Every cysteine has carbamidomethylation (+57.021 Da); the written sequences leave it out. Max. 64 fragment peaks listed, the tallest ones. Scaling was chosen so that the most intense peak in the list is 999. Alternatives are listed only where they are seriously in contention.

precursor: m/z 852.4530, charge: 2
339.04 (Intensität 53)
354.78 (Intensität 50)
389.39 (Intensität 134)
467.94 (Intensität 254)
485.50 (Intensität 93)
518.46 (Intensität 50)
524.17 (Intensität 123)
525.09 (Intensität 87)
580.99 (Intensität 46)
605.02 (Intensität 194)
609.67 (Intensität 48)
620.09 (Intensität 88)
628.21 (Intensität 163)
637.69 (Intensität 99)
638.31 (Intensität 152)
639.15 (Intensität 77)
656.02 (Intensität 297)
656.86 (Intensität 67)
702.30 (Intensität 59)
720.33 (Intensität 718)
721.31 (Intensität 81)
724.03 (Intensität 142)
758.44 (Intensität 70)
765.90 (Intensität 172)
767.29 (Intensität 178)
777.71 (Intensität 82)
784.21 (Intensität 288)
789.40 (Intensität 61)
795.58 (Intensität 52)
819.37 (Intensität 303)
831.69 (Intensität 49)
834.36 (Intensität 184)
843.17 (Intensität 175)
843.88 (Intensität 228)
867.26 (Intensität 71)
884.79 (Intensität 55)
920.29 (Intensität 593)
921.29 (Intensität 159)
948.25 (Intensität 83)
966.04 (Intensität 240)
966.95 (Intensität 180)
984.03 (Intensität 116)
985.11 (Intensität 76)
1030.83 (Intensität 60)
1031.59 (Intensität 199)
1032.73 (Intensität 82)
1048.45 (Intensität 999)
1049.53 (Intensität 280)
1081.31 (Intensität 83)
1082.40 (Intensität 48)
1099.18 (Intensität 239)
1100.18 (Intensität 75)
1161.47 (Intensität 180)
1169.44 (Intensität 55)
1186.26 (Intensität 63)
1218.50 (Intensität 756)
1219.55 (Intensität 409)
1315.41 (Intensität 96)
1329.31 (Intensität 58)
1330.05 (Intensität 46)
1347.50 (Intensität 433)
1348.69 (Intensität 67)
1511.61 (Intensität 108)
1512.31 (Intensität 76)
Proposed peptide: LGSVEGIQTVDSETLR - 0.99
Modifications: none | Intensity explained: 73% | Bond coverage: 11 of 15 | Protein match: Type I restriction enzyme endonuclease subunit (C8U37_11129, A0A2T5IJC6) | Species: Trichococcus patagoniensis | Precursor neutral mass: 1702.891 Da
Ions assigned: 339.04: b4-18, 467.94: b5-18, 605.02: y5, 609.67: y11(2+), 628.21: a7, 638.31: b7-18, 639.15: b7-18 isotope, 656.02: b7, 656.86: b7 isotope, 702.30: y6-18, 720.33: y6, 721.31: y6 isotope, 724.03: y13(2+), 758.44: y14-18(2+), 767.29: b8-17 or y14(2+), 784.21: b8, 819.37: y7, 843.17: precursor-18(2+), 867.26: b9-18, 920.29: y8, 921.29: y8 isotope, 1048.45: y9, 1049.53: y9 isotope, 1081.31: b11-18, 1099.18: b11, 1100.18: b11 isotope, 1161.47: y10, 1169.44: b12-17, 1186.26: b12, 1218.50: y11, 1219.55: y11 isotope, 1315.41: b13, 1347.50: y12, 1348.69: y12 isotope, 1511.61: b15-18

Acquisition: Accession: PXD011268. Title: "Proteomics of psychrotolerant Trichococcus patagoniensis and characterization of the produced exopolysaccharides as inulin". Organism of origin: Trichococcus patagoniensis. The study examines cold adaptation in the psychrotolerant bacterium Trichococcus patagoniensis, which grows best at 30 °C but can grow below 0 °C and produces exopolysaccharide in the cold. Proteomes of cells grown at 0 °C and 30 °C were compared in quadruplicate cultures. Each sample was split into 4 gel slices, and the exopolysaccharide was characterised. Sample details: strain: DSM 18806T; material: cells; treatment: growth at 0 °C; extract: French press lysate, in-gel tryptic digest; fraction: gel slice a. Enzyme: trypsin. Mass spectrometer: LTQ Orbitrap. Fragmentation method: CID. Expect fragment mass errors of up to 0.5 m/z.